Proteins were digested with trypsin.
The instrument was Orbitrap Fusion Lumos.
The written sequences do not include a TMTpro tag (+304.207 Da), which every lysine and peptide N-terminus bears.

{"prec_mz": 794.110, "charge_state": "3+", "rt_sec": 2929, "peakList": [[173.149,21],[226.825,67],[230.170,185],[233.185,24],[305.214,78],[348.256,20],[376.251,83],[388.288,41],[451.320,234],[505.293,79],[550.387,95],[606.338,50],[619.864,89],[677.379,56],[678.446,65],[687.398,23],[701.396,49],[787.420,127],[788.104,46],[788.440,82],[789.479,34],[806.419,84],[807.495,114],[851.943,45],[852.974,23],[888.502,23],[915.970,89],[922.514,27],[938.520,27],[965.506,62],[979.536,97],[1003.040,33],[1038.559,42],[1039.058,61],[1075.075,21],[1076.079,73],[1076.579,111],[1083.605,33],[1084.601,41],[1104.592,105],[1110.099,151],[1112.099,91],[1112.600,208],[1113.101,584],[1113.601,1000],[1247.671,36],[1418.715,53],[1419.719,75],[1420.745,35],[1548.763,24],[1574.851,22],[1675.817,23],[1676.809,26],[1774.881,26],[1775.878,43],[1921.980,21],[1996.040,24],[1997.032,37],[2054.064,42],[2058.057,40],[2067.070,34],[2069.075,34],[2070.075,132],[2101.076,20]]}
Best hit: AETAEKYGDEQVK
Confidence: near certain
Runners-up: nothing close
Formula: C86[13C]21H173N19[15N]6O34; Matched intensity: 32%; Bond coverage: 12 of 12; Neutral mass: 2379.308 Da; Order not shown by the fragments: none
Annotation: 451.320 (y(1)+); 787.420 (b(9)++); 807.495 (y(4)+); 979.536 (y(6)+); 550.387 (y(2)+); 619.864 (b(6)++); 915.970 (b(11)++); 806.419 (b(5)+); 376.251 (b(1)+); 788.440 (precursor-NH3+++); 505.293 (b(2)+); 305.214 (intact tag); 678.446 (y(3)+); 965.506 (b(12)++); 677.379 (b(4)+); 606.338 (b(3)+); 701.396 (b(7)++); 788.104 (precursor-H2O+++); 851.943 (b(10)++); 789.479 (y(4)-H2O+); 1003.040 (y(12)++); 922.514 (y(5)+); 938.520 (y(11)++); 348.256 (a(1)+)